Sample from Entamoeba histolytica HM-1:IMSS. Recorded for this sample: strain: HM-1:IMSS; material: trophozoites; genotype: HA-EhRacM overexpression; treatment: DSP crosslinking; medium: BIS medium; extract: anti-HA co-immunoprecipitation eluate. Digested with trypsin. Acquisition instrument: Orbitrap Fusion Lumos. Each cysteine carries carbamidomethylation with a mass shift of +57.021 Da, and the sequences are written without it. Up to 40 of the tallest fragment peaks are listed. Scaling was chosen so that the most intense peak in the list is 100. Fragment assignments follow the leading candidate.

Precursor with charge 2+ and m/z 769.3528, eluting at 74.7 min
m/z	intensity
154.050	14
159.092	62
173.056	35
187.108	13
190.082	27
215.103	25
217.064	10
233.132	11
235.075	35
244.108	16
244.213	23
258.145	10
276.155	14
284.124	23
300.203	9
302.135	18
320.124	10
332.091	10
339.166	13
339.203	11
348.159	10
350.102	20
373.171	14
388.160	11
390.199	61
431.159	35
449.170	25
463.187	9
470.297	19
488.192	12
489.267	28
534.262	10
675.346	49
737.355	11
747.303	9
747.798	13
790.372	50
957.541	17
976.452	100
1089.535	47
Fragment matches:
| m/z | ion |
|---|---|
| 159.092 | Imm-W |
| 187.108 | a(2) |
| 215.103 | b(2) |
| 217.064 | internal SM[Oxidation]-H2O |
| 235.075 | internal SM[Oxidation] |
| 258.145 | y(2)-H2O |
| 276.155 | y(2) |
| 284.124 | b(3)-H2O |
| 302.135 | b(3) |
| 332.091 | internal DSM[Oxidation]-H2O |
| 348.159 | internal SM[Oxidation]I |
| 350.102 | internal DSM[Oxidation] |
| 373.171 | y(3)-NH3 |
| 390.199 | y(3) |
| 431.159 | b(4)-H2O |
| 449.170 | b(4) |
| 463.187 | internal DSM[Oxidation]I |
| 488.192 | internal WDW |
| 489.267 | y(4) |
| 675.346 | y(5) |
| 737.355 | prec-CH4SO^2+ |
| 790.372 | y(6) |
| 976.452 | y(7) |
| 1089.535 | y(8) |
Sequence: VDSM[Oxidation]IWDWVNEK (high, 99%)
Theoretical neutral mass: 1536.6919 Da
Precursor error: -0.5 ppm
Explained intensity: 74%
Bonds covered: 9 of 11